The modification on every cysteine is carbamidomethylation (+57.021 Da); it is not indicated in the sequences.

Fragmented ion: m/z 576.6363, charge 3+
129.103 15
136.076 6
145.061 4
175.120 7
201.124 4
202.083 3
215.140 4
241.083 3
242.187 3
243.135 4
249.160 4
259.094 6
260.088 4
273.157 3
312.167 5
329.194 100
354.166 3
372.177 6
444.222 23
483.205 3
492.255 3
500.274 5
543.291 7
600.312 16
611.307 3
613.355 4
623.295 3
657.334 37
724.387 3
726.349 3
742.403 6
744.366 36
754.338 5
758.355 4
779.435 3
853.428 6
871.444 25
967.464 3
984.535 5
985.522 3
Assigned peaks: y1 +R = 175.120 | y3 +PG = 329.194 | y4 +D = 444.222 | y5 +V = 543.291 | y6 +G = 600.312 | y7 +G = 657.334 | y8 +S = 744.366 | b2 +LK = 242.187 | b4 +EE = 500.274 | b5 +L = 613.355 | b6 +E = 742.403 | b7 +E = 871.444 | b8 +L = 984.535 | y3-NH3 = 312.167 | y8-H2O = 726.349 | b6-H2O = 724.387 | b7-H2O = 853.428 | internal SG = 145.061 | internal LS = 201.124 | internal SGG = 202.083 | internal EL-CO = 215.140 | internal EE-H2O = 241.083 | internal EL = 243.135 | internal EE = 259.094 | internal EEL-H2O = 354.166 | internal EEL = 372.177
Plausible peptides:
  LKEELEELSGGVDPGR | 0.98
Formula: C73H122N20O28
Precursor mass error: +7.7 ppm
Bond coverage: 12 of 15
Protein: Rhophilin-1 (RHPN1, Q8TCX5)
Position in protein: 84-99
Taxon: Homo sapiens
Precursor neutral mass: 1726.887 Da

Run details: The specimen is from Homo sapiens. The data were collected using HCD fragmentation.